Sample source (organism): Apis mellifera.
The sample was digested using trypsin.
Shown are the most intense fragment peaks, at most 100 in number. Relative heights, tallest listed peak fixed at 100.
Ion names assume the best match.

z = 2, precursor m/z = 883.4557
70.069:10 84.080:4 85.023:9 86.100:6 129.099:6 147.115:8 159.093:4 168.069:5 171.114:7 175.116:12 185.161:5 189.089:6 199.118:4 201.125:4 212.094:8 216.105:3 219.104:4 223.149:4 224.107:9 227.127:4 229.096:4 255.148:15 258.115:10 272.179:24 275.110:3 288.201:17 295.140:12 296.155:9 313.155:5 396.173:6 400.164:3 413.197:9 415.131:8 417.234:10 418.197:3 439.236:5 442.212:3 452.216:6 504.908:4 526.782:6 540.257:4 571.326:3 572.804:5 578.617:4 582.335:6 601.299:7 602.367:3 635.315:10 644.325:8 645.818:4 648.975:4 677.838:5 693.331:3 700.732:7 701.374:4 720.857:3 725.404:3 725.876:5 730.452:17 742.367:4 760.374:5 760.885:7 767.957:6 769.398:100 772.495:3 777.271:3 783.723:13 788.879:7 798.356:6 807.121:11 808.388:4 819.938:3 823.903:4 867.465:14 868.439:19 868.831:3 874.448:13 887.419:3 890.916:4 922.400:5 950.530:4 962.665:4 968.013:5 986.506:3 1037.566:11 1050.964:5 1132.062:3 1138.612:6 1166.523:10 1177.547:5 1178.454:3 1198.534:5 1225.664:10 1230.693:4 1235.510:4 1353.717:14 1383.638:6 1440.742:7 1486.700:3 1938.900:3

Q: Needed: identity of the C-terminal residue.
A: R (arginine).

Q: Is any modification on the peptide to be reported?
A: No, nothing to report.

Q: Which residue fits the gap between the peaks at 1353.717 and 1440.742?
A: The peaks are 87.025 apart, matching serine (S) with residue mass 87.032.

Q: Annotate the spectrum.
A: y1 (175.116), a2 (201.125), y2 (288.201), b4 (413.197), y3 (417.234), b5-H2O (452.216), y14++ (720.857), y15-H2O++ (760.374), y15-NH3++ (760.885), y15++ (769.398), y7 (867.465), precursor-H2O++ (874.448), y9 (1037.566), y10 (1138.612), y11 (1225.664), y13 (1353.717), y14 (1440.742)

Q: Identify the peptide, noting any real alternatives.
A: EVPSGASTGIHEALELR
Certainty: 99%
Also possible: none

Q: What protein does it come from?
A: Enolase (LOC552678, A0A7M7SRI2), residues 35 to 51.

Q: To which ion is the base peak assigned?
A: mz=769.398; ion=y15++; description=the last 15 residues (PSGASTGIHEALELR), charge 2+

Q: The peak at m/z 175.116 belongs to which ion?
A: m/z 175.116 is due to y1, that is, the last residue (R), charge 1+.

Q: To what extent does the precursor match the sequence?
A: Since the calculated m/z is 883.4576, the error works out to -2.1 ppm.